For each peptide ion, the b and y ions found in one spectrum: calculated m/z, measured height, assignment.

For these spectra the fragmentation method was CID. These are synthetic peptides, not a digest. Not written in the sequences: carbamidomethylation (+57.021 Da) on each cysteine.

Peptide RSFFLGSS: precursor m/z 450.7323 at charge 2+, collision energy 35
- 193.082 <10%> = y2+
- 244.140 <2%> = b2+
- 250.103 <21%> = y3+
- 326.184 <1%> = b5++
- 354.695 <3%> = b6++
- 363.187 <17%> = y4+
- 391.209 <6%> = b3+
- 398.211 <100%> = b7++
- 510.256 <4%> = y5+
- 538.277 <25%> = b4+
- 651.361 <69%> = b5+
- 657.324 <2%> = y6+
- 708.383 <40%> = b6+
- 744.356 <1%> = y7+
- 795.415 <64%> = b7+

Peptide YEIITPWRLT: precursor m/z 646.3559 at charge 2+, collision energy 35
- 233.150 <2%> = y2+
- 293.113 <40%> = b2+
- 336.695 <1%> = y5++
- 387.219 <2%> = y6++
- 389.251 <4%> = y3+
- 406.197 <50%> = b3+
- 443.761 <1%> = y7++
- 500.303 <4%> = y8++
- 519.281 <33%> = b4+
- 530.285 <13%> = b8++
- 564.824 <1%> = y9++
- 575.330 <4%> = y4+
- 586.827 <22%> = b9++
- 620.329 <31%> = b5+
- 672.383 <83%> = y5+
- 717.382 <1%> = b6+
- 773.430 <100%> = y6+
- 886.515 <38%> = y7+
- 903.461 <2%> = b7+
- 999.599 <26%> = y8+
- 1059.562 <8%> = b8+
- 1128.641 <1%> = y9+
- 1172.646 <1%> = b9+

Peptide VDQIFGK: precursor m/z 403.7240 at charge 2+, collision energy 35
- 147.113 <2%> = y1+
- 204.134 <18%> = y2+
- 215.103 <41%> = b2+
- 296.676 <5%> = y5++
- 343.161 <18%> = b3+
- 351.203 <34%> = y3+
- 354.190 <1%> = y6++
- 456.245 <12%> = b4+
- 464.287 <30%> = y4+
- 592.345 <100%> = y5+
- 603.314 <9%> = b5+
- 660.335 <2%> = b6+
- 707.372 <47%> = y6+

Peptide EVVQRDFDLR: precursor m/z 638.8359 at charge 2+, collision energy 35
- 229.118 <1%> = b2+
- 288.203 <93%> = y2+
- 328.187 <1%> = b3+
- 403.230 <1%> = y3+
- 437.725 <1%> = b7++
- 475.246 <1%> = y7++
- 495.238 <1%> = b8++
- 550.298 <8%> = y4+
- 574.315 <6%> = y9++
- 612.346 <5%> = b5+
- 665.325 <1%> = y5+
- 727.373 <9%> = b6+
- 821.426 <1%> = y6+
- 874.442 <1%> = b7+
- 989.469 <100%> = b8+
- 1048.553 <1%> = y8+
- 1102.553 <3%> = b9+

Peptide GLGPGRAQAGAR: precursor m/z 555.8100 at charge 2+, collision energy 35
- 171.113 <3%> = b2+
- 175.119 <16%> = y1+
- 228.134 <6%> = b3+
- 246.156 <2%> = y2+
- 287.159 <1%> = y6++
- 303.178 <9%> = y3+
- 305.177 <1%> = b7++
- 325.187 <2%> = b4+
- 365.209 <3%> = y7++
- 369.206 <3%> = b8++
- 374.215 <15%> = y4+
- 382.208 <2%> = b5+
- 393.720 <2%> = y8++
- 442.246 <16%> = y9++
- 468.754 <4%> = b11++
- 470.757 <20%> = y10++
- 502.273 <23%> = y5+
- 527.299 <8%> = y11++
- 538.310 <100%> = b6+
- 573.310 <50%> = y6+
- 609.347 <5%> = b7+
- 729.411 <1%> = y7+
- 737.405 <16%> = b8+
- 786.433 <1%> = y8+
- 808.442 <15%> = b9+
- 865.464 <10%> = b10+
- 883.486 <5%> = y9+
- 936.501 <50%> = b11+
- 940.507 <1%> = y10+

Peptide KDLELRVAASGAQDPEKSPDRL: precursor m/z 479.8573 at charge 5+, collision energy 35
- 144.605 <1%> = y2++
- 179.110 <1%> = b3++
- 202.119 <1%> = y3++
- 239.141 <1%> = y6+++
- 244.129 <5%> = b2+
- 250.645 <8%> = y4++
- 282.156 <1%> = y7+++
- 285.508 <1%> = b7+++
- 288.203 <1%> = y2+
- 294.161 <2%> = y5++
- 300.174 <1%> = b5++
- 309.187 <1%> = b8+++
- 314.507 <23%> = y8+++
- 332.866 <1%> = b9+++
- 352.849 <8%> = y9+++
- 357.213 <2%> = b3+
- 358.208 <3%> = y6++
- 361.877 <3%> = b10+++
- 378.224 <3%> = b6++
- 395.535 <22%> = y10+++
- 403.230 <3%> = y3+
- 404.563 <34%> = b12+++
- 419.214 <7%> = y11+++
- 422.730 <7%> = y7++
- 427.758 <2%> = b7++
- 438.221 <12%> = y12+++
- 463.277 <11%> = b8++
- 467.232 <5%> = y13+++
- 471.256 <100%> = y8++
- 485.591 <7%> = b14+++
- 486.256 <6%> = b4+
- 498.795 <20%> = b9++
- 500.283 <13%> = y4+
- 514.590 <1%> = y15+++
- 517.942 <2%> = b15+++
- 528.770 <52%> = y9++
- 542.311 <18%> = b10++
- 547.613 <2%> = y16+++
- 570.822 <40%> = b11++
- 587.315 <3%> = y5+
- 592.799 <26%> = y10++
- 599.340 <5%> = b5+
- 599.646 <5%> = y17+++
- 603.655 <9%> = b17+++
- 606.341 <38%> = b12++
- 628.318 <8%> = y11++
- 632.666 <15%> = b18+++
- 637.341 <1%> = y18+++
- 656.828 <8%> = y12++
- 670.370 <9%> = b13++
- 680.355 <1%> = y19+++
- 700.344 <3%> = y13++
- 703.359 <1%> = b20+++
- 715.410 <1%> = y6+
- 727.884 <15%> = b14++
- 735.863 <1%> = y14++
- 755.393 <1%> = b21+++
- 755.441 <1%> = b6+
- 756.392 <1%> = y21+++
- 771.381 <1%> = y15++
- 776.410 <1%> = b15++
- 840.931 <4%> = b16++
- 844.452 <1%> = y7+
- 854.509 <1%> = b7+
- 904.979 <1%> = b17++
- 925.547 <1%> = b8+
- 941.505 <1%> = y8+
- 948.495 <1%> = b18++
- 955.508 <1%> = y18++
- 996.584 <1%> = b9+
- 1083.616 <1%> = b10+
- 1211.674 <1%> = b12+

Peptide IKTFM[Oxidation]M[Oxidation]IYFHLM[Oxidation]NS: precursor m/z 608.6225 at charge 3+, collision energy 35
- 220.093 <5%> = y2+
- 242.186 <5%> = b2+
- 309.139 <4%> = y5++
- 319.173 <1%> = b5++
- 343.234 <7%> = b3+
- 367.128 <2%> = y3+
- 392.690 <7%> = b6++
- 449.232 <15%> = b7++
- 464.205 <3%> = y7++
- 480.212 <4%> = y4+
- 490.302 <8%> = b4+
- 530.764 <24%> = b8++
- 594.265 <28%> = y9++
- 604.298 <1%> = b9++
- 617.271 <5%> = y5+
- 637.338 <1%> = b5+
- 667.783 <3%> = y10++
- 672.828 <4%> = b10++
- 729.370 <8%> = b11++
- 741.317 <2%> = y11++
- 764.340 <8%> = y6+
- 784.373 <16%> = b6+
- 791.841 <3%> = y12++
- 802.887 <100%> = b12++
- 855.888 <4%> = y13++
- 859.909 <56%> = b13++
- 897.457 <9%> = b7+
- 927.403 <8%> = y7+
- 1040.487 <1%> = y8+
- 1060.521 <8%> = b8+
- 1207.589 <1%> = b9+

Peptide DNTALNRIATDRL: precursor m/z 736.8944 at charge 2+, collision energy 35
- 230.077 <1%> = b2+
- 288.203 <19%> = y2+
- 331.125 <1%> = b3+
- 393.199 <1%> = b7++
- 402.162 <1%> = b4+
- 403.230 <1%> = y3+
- 422.754 <1%> = y7++
- 449.741 <1%> = b8++
- 479.775 <1%> = y8++
- 485.259 <1%> = b9++
- 504.278 <3%> = y4+
- 515.246 <2%> = b5+
- 535.783 <1%> = b10++
- 536.317 <1%> = y9++
- 571.836 <2%> = y10++
- 575.315 <8%> = y5+
- 593.297 <1%> = b11++
- 629.289 <1%> = b6+
- 671.347 <15%> = b12++
- 679.381 <100%> = y12++
- 688.399 <7%> = y6+
- 785.390 <5%> = b7+
- 844.500 <1%> = y7+
- 898.474 <5%> = b8+
- 958.543 <1%> = y8+
- 969.511 <6%> = b9+
- 1070.559 <11%> = b10+
- 1071.627 <4%> = y9+
- 1142.664 <1%> = y10+
- 1185.586 <39%> = b11+
- 1243.712 <1%> = y11+
- 1341.687 <1%> = b12+

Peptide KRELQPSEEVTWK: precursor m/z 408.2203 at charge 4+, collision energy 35
- 138.753 <1%> = b3+++
- 143.105 <1%> = b2++
- 147.113 <2%> = y1+
- 167.100 <1%> = y2++
- 176.448 <1%> = b4+++
- 207.627 <1%> = b3++
- 217.624 <7%> = y3++
- 219.134 <1%> = b5+++
- 251.485 <1%> = b6+++
- 264.169 <1%> = b4++
- 267.158 <13%> = y4++
- 280.496 <3%> = b7+++
- 285.203 <1%> = b2+
- 323.510 <6%> = b8+++
- 328.198 <2%> = b5++
- 331.679 <5%> = y5++
- 333.192 <6%> = y2+
- 376.724 <4%> = b6++
- 396.200 <4%> = y6++
- 399.547 <49%> = b10+++
- 414.246 <1%> = b3+
- 420.240 <8%> = b7++
- 433.230 <7%> = b11+++
- 434.240 <72%> = y3+
- 484.762 <36%> = b8++
- 488.243 <1%> = y8++
- 495.256 <2%> = b12+++
- 527.330 <1%> = b4+
- 533.308 <20%> = y4+
- 549.283 <100%> = b9++
- 598.817 <9%> = b10++
- 649.341 <1%> = b11++
- 655.389 <1%> = b5+
- 662.351 <4%> = y5+
- 673.335 <1%> = y11++
- 742.381 <1%> = b12++
- 752.441 <1%> = b6+
- 791.393 <1%> = y6+
- 878.425 <1%> = y7+
- 968.516 <1%> = b8+
- 1097.559 <1%> = b9+

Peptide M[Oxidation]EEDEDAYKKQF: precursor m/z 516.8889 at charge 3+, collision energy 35
- 166.086 <42%> = y1+
- 277.085 <23%> = b2+
- 294.145 <12%> = y2+
- 357.203 <22%> = y5++
- 392.721 <67%> = y6++
- 406.128 <4%> = b3+
- 422.240 <18%> = y3+
- 450.235 <57%> = y7++
- 521.155 <2%> = b4+
- 550.335 <10%> = y4+
- 564.214 <9%> = b9++
- 572.269 <81%> = y9++
- 628.261 <42%> = b10++
- 636.791 <100%> = y10++
- 650.197 <12%> = b5+
- 692.290 <82%> = b11++
- 701.312 <43%> = y11++
- 713.398 <7%> = y5+
- 765.224 <21%> = b6+
- 784.435 <2%> = y6+
- 836.261 <2%> = b7+
- 899.462 <1%> = y7+
- 999.325 <1%> = b8+
- 1255.515 <1%> = b10+